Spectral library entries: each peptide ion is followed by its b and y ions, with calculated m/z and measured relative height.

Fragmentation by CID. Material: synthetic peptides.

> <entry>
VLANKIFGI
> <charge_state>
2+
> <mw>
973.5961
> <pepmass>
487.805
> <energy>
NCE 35
idx  m/z  Intensität  Zuordnung
1  189.12  80  y2
2  213.16  300  b2
3  284.20  40  b3
4  336.19  150  y3
5  381.73  30  y7^2+
6  398.24  20  b4
7  422.26  20  b8^2+
8  438.27  70  y8^2+
9  449.28  20  y4
10  526.33  40  b5
11  577.37  40  y5
12  639.42  190  b6
13  691.41  150  y6
14  762.45  999  y7
15  786.49  170  b7
16  843.51  70  b8
17  875.53  40  y8
//

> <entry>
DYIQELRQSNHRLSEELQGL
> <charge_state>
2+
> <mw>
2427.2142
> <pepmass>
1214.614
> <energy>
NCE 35
idx  m/z  Intensität  Zuordnung
1  762.37  30  b6
2  770.88  40  b12^2+
3  833.93  30  y14^2+
4  870.94  10  b14^2+
5  890.48  190  y15^2+
6  918.47  50  b7
7  935.46  90  b15^2+
8  955.00  10  y16^2+
9  999.99  140  b16^2+
10  1019.03  50  y17^2+
11  1044.57  30  y9
12  1046.53  30  b8
13  1056.53  30  b17^2+
14  1075.57  30  y18^2+
15  1120.56  40  b18^2+
16  1133.56  30  b9
17  1149.07  380  b19^2+
18  1157.10  999  y19^2+
19  1181.63  90  y10
20  1247.60  50  b10
21  1295.67  20  y11
22  1382.70  40  y12
23  1384.66  30  b11
24  1510.76  30  y13
//

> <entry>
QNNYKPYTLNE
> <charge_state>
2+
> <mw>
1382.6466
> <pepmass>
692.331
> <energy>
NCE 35
idx  m/z  Intensität  Zuordnung
1  262.10  30  y2
2  357.15  190  b3
3  375.19  70  y3
4  505.24  460  b8^2+
5  561.78  70  b9^2+
6  628.30  30  y10^2+
7  648.31  10  b5
8  1009.47  999  b8
9  1122.56  20  b9
//

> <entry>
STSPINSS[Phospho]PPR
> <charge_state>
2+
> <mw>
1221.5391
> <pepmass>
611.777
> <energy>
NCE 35
idx  m/z  Intensität  Zuordnung
1  175.12  40  y1
2  189.09  20  b2
3  272.17  40  y2
4  276.12  30  b3
5  369.22  300  y3
6  373.17  20  b4
7  425.69  180  y7^2+
8  474.22  999  y8^2+
9  486.26  40  b5
10  517.74  859  y9^2+
11  536.22  40  y4
12  568.26  110  y10^2+
13  600.30  70  b6
14  623.25  60  y5
15  687.33  10  b7
16  737.30  90  y6
17  850.38  40  y7
18  854.33  20  b8
19  947.43  180  y8
20  951.38  20  b9
21  1034.47  50  y9
22  1048.43  30  b10
//

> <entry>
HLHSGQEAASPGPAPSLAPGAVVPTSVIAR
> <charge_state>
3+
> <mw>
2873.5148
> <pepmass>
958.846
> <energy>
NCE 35
idx  m/z  Intensität  Zuordnung
1  583.85  80  y12^2+
2  619.37  20  y13^2+
3  660.32  40  b6
4  670.82  100  b14^2+
5  743.44  200  y7
6  762.86  20  b16^2+
7  767.95  90  y16^2+
8  789.36  20  b7
9  819.41  180  b17^2+
10  842.51  100  y8
11  852.00  30  y18^2+
12  854.92  999  b18^2+
13  860.40  20  b8
14  903.45  40  b19^2+
15  929.03  280  y20^2+
16  931.44  100  b9
17  941.58  90  y9
18  967.48  20  b21^2+
19  972.55  50  y21^2+
20  1008.07  20  y22^2+
21  1012.61  30  y10
22  1017.01  110  b22^2+
23  1018.47  160  b10
24  1066.55  140  b23^2+
25  1069.64  30  y11
26  1166.69  689  y12
27  1172.54  30  b12
28  1237.73  120  y13
29  1244.16  10  y27^2+
30  1340.63  100  b14
31  1350.81  20  y14
32  1534.90  60  y16
33  1708.84  50  b18
//

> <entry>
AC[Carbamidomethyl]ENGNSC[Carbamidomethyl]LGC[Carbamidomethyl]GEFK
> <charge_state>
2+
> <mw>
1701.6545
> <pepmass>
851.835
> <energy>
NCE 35
idx  m/z  Intensität  Zuordnung
1  294.18  120  y2
2  361.12  40  b3
3  405.69  20  y7^2+
4  423.22  160  y3
5  475.16  50  b4
6  480.25  220  y4
7  532.18  30  b5
8  640.28  160  y5
9  646.22  90  b6
10  671.78  20  y12^2+
11  697.30  999  y6
12  733.26  70  b7
13  736.30  210  y13^2+
14  810.38  360  y7
15  816.32  110  y14^2+
16  893.29  30  b8
17  970.41  400  y8
18  1006.37  150  b9
19  1057.44  500  y9
20  1063.39  40  b10
21  1171.49  140  y10
22  1223.42  90  b11
23  1228.51  300  y11
24  1280.45  20  b12
25  1342.55  290  y12
26  1409.49  120  b13
27  1471.59  150  y13
28  1556.56  90  b14
//

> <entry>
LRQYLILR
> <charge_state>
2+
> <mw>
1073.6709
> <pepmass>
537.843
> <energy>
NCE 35
idx  m/z  Intensität  Zuordnung
1  175.12  549  y1
2  270.19  270  b2
3  288.20  240  y2
4  337.70  30  b5^2+
5  339.22  20  y5^2+
6  394.24  170  b6^2+
7  398.25  50  b3
8  401.29  250  y3
9  450.79  80  b7^2+
10  481.30  340  y7^2+
11  514.37  480  y4
12  561.31  110  b4
13  674.40  420  b5
14  677.43  400  y5
15  787.48  979  b6
16  805.49  999  y6
17  900.57  879  b7
//

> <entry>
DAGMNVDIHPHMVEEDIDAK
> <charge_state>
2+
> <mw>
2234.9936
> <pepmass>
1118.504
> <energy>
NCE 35
idx  m/z  Intensität  Zuordnung
1  446.26  70  y4
2  489.18  20  b5
3  561.29  40  y5
4  588.24  80  b6
5  594.27  10  b11^2+
6  690.33  50  y6
7  703.27  130  b7
8  767.37  70  y13^2+
9  773.84  30  b14^2+
10  816.36  120  b8
11  819.37  70  y7
12  824.89  30  y14^2+
13  838.36  100  b15^2+
14  874.42  50  y15^2+
15  895.88  140  b16^2+
16  918.44  100  y8
17  931.44  70  y16^2+
18  952.42  160  b17^2+
19  953.41  559  b9
20  996.96  40  y17^2+
21  1009.93  929  b18^2+
22  1025.47  190  y18^2+
23  1045.45  270  b19^2+
24  1049.48  100  y9
25  1050.47  50  b10
26  1060.99  649  y19^2+
27  1186.54  120  y10
28  1187.53  100  b11
29  1283.59  999  y11
30  1318.57  70  b12
31  1417.64  90  b13
32  1420.65  370  y12
33  1533.74  420  y13
34  1546.68  80  b14
35  1648.76  130  y14
36  1675.72  80  b15
37  1747.83  20  y15
38  1790.75  130  b16
39  1861.87  10  y16
40  1903.83  70  b17
//